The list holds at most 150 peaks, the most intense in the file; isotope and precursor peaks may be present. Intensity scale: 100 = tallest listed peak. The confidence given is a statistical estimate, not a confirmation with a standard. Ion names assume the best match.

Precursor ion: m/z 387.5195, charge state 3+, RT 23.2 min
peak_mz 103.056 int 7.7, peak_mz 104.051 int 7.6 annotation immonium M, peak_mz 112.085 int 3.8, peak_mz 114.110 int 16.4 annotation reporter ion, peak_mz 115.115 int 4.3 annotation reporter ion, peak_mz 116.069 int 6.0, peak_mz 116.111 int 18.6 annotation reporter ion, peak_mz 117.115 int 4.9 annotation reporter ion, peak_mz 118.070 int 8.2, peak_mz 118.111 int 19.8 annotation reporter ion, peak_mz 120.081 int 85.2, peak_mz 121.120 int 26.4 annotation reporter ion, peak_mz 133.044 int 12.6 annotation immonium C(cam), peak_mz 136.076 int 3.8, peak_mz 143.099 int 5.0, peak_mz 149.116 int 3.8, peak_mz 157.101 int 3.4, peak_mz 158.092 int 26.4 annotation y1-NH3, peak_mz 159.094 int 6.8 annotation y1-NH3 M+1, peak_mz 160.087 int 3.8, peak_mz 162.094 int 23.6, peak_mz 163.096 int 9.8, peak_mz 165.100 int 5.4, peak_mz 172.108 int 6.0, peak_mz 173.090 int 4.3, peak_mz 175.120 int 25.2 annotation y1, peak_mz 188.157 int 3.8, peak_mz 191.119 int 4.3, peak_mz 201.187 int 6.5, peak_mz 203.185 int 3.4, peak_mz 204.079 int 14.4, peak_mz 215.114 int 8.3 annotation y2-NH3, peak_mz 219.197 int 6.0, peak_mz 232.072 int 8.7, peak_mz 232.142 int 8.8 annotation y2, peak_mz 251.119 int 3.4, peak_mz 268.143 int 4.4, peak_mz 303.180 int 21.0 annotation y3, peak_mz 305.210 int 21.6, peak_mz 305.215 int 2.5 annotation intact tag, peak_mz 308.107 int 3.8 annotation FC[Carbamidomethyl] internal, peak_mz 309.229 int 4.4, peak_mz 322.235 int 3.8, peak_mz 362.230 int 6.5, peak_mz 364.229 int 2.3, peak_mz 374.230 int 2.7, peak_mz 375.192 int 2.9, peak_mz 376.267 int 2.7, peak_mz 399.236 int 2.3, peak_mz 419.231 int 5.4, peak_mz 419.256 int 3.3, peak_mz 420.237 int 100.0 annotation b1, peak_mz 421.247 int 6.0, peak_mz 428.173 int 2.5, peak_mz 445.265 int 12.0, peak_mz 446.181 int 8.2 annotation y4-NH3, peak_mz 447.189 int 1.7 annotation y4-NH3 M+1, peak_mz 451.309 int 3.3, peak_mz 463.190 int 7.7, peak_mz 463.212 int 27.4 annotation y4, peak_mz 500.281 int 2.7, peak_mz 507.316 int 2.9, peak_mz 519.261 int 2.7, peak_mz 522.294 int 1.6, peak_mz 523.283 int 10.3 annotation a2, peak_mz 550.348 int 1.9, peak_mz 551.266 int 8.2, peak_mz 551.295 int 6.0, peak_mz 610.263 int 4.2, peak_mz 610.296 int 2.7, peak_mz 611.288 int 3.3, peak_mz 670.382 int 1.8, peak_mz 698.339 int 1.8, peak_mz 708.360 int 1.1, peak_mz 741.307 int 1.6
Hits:
1) [iTRAQ8plex]-DMFC[Carbamidomethyl]AGR	very high, 98%
Molecular formula: C41[13C]7H77N14[15N]O14S2 | Calculated mass: 1159.5421 Da | Mass error: -4.7 ppm | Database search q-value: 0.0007 | Species: Felis catus | Measured neutral mass: 1159.537 Da | Order not fixed by the main ion series: M2-F3

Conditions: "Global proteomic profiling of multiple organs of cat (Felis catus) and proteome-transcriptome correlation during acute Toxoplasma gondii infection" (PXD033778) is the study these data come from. Derived from Felis catus. Sample conditions: time: 7 days post-infection. Digestion was done with trypsin. Which instrument? TripleTOF 5600.